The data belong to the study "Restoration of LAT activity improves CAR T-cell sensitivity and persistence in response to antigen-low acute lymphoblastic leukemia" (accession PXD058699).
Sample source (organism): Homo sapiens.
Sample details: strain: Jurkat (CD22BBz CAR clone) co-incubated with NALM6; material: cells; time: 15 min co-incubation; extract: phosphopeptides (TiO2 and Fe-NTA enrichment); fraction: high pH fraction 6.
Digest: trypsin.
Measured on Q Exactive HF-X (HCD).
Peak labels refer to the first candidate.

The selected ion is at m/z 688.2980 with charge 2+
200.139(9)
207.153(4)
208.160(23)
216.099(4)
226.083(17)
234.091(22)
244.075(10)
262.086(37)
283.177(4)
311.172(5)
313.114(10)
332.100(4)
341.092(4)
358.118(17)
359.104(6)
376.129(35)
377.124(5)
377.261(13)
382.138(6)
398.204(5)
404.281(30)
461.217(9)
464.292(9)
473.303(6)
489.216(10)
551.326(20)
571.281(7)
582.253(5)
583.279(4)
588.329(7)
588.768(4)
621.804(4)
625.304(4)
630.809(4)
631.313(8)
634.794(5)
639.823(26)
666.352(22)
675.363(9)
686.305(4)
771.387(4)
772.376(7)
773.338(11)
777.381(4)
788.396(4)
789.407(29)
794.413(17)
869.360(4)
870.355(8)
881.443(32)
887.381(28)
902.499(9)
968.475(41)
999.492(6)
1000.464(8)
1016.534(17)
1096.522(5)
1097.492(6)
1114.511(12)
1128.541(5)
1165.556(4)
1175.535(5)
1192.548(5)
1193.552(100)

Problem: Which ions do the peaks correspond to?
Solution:
* 262.086 = b2
* 376.129 = b3
* 404.281 = y4
* 789.407 = y8-H3PO4
* 887.381 = y8
* 208.160 = y2
* 234.091 = a2
* 1016.534 = y10-H3PO4
* 358.118 = b3-H2O
* 1114.511 = y10
* 773.338 = y7
* 489.216 = b4
* 244.075 = b2-H2O
* 902.499 = y9-H3PO4
* 461.217 = a4
* 675.363 = y7-H3PO4
* 1000.464 = y9
* 870.355 = y8-NH3
* 571.281 = y5
* 588.329 = y6-H3PO4
* 473.303 = y5-H3PO4
* 1097.492 = y10-NH3
* 359.104 = b3-NH3
* 216.099 = internal TN
* 686.305 = y6

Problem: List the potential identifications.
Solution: {"C(cam)TNINSDS(ph)PVGK(+4)": "99%"}

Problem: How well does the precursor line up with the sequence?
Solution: Since the calculated m/z is 688.2967, the error works out to +1.9 ppm.